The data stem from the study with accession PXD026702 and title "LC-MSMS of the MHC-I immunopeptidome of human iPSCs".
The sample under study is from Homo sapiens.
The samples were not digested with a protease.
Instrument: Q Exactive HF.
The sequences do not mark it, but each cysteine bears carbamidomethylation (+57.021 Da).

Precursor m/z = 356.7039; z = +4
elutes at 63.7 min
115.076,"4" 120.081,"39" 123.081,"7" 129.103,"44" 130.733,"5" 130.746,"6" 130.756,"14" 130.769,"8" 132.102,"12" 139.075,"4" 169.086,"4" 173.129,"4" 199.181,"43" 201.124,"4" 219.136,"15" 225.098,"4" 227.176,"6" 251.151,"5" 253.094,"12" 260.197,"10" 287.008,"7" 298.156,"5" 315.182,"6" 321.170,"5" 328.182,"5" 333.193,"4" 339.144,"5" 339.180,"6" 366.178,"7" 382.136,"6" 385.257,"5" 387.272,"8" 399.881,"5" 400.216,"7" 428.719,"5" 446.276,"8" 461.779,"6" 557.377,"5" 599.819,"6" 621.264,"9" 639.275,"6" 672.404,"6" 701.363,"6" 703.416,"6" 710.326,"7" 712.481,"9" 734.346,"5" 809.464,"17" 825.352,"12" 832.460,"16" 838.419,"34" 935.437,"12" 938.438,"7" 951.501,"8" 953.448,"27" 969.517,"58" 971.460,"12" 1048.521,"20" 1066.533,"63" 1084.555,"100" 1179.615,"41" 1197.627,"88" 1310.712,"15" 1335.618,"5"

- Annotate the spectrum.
  132.102 y1
199.181 a2
225.098 int. DH-CO
227.176 b2
253.094 int. DH
260.197 y2
315.182 int. WK
366.178 int. LDH
382.136 int. DHE
399.881 y9^3+
400.216 y9^3+ isotope
446.276 y3
703.416 y5
832.460 y6
951.501 y7-H2O
969.517 y7
1066.533 y8-H2O
1179.615 y9-H2O
1197.627 y9
1310.712 y10

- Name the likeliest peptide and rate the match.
  ILLDHEKEWKL [0.99]

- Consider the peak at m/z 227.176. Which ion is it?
  m/z 227.176: b2, the first 2 residues (IL), charge 1+.

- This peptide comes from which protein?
  Arginine--tRNA ligase, cytoplasmic (RARS1, P54136), residues 564 to 574.

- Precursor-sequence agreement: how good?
  -0.4 ppm, based on a calculated m/z of 356.7041.